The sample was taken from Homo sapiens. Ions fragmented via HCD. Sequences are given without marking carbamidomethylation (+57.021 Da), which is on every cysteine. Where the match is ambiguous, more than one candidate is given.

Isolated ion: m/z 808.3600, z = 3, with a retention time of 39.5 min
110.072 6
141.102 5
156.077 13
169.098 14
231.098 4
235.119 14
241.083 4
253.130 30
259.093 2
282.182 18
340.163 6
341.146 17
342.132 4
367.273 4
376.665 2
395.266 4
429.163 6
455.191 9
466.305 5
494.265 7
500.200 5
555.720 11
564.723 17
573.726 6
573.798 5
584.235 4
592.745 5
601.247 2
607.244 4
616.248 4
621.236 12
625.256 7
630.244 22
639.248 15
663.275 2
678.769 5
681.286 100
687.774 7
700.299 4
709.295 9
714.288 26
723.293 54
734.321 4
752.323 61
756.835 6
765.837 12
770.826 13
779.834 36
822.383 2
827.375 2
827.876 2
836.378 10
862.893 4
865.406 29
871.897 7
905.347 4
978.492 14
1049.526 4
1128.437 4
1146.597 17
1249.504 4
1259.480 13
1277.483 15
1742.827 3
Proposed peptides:
#1 EEENEHHGPSMPALIAPEDSPH | very high, 99%
Mods: none; Formula: C102H151N29O38S; Calculated monoisotopic mass: 2422.0496 Da; Precursor mass error: +3.6 ppm; Bonds covered: 14 of 21; Neutral mass: 2422.058 Da
Explained peaks:
110.072,Imm-H
141.102,int. PA-CO
156.077,y1
169.098,int. PA
231.098,a2
235.119,y2-H2O
241.083,b2-H2O
253.130,y2
259.093,b2
282.182,int. PAL
340.163,y3
341.146,y6++
342.132,int. PED
376.665,y7++
395.266,int. PALI
429.163,int. PEDS
455.191,y4
466.305,int. PALIA
564.723,b10-H2O++
573.726,b10++
573.798,y11++
584.235,y5
630.244,b11-H2O++
639.248,b11++
663.275,y6-H2O
678.769,b12-H2O++
681.286,y6
687.774,b12++
714.288,b13-H2O++
723.293,b13++
752.323,y7
770.826,b14-H2O++
779.834,b14++
827.375,b15-H2O++
827.876,b15-H2O++ iso1
836.378,b15++
862.893,b16-H2O++
865.406,y8
871.897,b16++
905.347,b7
978.492,y9
1049.526,y10
1128.437,b10-H2O
1259.480,b11-H2O
1277.483,b11